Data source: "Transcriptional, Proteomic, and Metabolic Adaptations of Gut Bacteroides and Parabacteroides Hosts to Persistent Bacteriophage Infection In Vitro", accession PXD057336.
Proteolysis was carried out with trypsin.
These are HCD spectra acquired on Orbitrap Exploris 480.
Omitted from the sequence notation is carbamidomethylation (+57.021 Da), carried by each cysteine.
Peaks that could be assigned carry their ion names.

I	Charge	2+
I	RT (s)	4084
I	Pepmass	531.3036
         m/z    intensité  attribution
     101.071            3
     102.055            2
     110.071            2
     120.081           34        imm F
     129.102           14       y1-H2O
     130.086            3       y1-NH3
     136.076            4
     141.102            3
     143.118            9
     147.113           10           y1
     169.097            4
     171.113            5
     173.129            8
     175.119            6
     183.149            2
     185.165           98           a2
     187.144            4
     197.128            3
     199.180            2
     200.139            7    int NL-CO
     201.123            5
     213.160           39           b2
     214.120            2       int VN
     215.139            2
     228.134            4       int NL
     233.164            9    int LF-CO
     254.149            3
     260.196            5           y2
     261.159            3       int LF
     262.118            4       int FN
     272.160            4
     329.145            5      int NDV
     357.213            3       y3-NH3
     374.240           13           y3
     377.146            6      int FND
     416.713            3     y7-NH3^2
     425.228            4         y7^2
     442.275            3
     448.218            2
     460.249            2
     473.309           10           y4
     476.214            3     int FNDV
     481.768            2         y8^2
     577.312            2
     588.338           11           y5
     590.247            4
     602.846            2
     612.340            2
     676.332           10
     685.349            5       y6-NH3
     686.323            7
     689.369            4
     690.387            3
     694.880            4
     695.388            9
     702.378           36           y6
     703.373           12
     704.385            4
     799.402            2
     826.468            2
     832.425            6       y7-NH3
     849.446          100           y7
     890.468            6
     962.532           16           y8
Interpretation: VLFNDVNLK 0.99
PTMs: none; Chemical formula: C49H80N12O14; Precursor error: +0.9 ppm; Cleavages seen: 8 of 8